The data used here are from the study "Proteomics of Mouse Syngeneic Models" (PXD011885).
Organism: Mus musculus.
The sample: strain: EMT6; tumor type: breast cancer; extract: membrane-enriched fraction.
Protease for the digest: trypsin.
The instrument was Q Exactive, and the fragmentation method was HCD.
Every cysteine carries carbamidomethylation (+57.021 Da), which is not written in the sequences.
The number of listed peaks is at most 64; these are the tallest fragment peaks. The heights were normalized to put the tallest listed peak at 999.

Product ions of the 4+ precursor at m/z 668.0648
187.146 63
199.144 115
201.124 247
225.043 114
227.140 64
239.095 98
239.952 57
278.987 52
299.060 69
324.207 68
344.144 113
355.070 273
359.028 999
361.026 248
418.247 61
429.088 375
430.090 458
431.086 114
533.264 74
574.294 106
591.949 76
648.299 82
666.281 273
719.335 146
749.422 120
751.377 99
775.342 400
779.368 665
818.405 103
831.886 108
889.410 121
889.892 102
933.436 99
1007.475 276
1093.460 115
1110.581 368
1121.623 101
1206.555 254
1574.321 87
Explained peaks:
418.25  y_3 +KDR
533.26  y_4 +D
648.30  y_5 +D
719.34  y_6 +A
818.41  y_7 +V
933.44  y_8 +D
1093.46  y_9 +C
1206.56  y_10 +L
775.34  y_13^2+ +DDI
831.89  y_14^2+ +L
889.41  y_15^2+ +D
666.28  b_7
779.37  b_8 +I
1007.48  b_10 +LD
751.38  a_8
344.14  internal DLD
Assignment: LEHGDGGILDLDDILCDVADDKDR
ID confidence: 99%
Runners-up: none in contention
Formula: C110H177N31O44S; Calculated mass: 2668.2286 Da; Explained intensity: 41%; Cleavages seen: 13 of 23; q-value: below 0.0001; From protein: Partitioning defective 3 homolog (Pard3, Q99NH2); Location: 51-74; Organism: Mus musculus; Precursor neutral mass: 2668.230 Da